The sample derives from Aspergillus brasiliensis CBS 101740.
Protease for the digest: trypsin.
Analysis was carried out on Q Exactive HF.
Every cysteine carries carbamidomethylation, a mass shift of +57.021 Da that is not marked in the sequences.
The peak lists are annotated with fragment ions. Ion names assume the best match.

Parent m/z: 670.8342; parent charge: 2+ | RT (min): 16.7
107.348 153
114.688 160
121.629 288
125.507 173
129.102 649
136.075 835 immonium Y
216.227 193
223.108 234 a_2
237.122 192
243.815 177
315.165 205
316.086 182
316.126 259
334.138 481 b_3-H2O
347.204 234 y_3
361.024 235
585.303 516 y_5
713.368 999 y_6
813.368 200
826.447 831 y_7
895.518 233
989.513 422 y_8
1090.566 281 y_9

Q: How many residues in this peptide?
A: It has 11 residues.

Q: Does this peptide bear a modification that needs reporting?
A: Nope.

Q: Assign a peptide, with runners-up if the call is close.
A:
1. YSTYIQTHATR (99%)

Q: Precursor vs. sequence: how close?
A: We calculate m/z 670.8333, so the error is +1.3 ppm.

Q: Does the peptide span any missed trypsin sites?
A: The peptide contains none.

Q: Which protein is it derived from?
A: Glutamate decarboxylase (ASPBRDRAFT_46120, A0A1L9UAY6), residues 473 to 483.

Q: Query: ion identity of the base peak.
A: Peak m/z 713.368 -> y_6: the last 6 residues (QTHATR), charge 1+.